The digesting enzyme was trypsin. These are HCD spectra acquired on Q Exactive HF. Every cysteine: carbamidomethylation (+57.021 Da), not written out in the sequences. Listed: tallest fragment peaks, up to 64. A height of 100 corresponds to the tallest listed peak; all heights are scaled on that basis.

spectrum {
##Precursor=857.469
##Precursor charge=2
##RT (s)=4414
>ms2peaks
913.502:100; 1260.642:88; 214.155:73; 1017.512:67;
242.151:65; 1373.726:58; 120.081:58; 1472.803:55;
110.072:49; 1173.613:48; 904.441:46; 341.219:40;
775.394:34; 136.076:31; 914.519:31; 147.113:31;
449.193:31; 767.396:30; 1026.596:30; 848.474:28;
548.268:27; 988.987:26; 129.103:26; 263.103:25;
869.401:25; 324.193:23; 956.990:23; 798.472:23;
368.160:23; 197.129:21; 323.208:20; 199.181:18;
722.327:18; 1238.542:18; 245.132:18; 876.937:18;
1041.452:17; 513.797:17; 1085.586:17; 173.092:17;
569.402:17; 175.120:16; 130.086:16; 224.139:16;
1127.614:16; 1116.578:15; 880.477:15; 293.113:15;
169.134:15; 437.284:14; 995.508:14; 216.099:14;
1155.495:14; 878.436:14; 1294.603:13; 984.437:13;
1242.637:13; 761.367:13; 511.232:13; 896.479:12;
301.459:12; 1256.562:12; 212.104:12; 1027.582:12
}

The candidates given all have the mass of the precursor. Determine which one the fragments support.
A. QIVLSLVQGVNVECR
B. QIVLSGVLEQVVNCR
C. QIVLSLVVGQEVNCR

Answer: B
The counts of b and y ions that match are 7 for A, 13 for B and 9 for C.

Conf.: confident
Fragment annotation:
  1260.642 y11
  214.155 a2
  1017.512 y8
  242.151 b2
  1373.726 y12
  1472.803 y13
  1173.613 y10
  904.441 y7
  341.219 b3
  775.394 y6
  449.193 y3
  848.474 p-H2O^2
  548.268 y4
  324.193 b3-NH3
  323.208 b3-H2O
  175.120 y1
  224.139 b2-H2O
  1116.578 y9
  437.284 b4-NH3
  1242.637 y11-H2O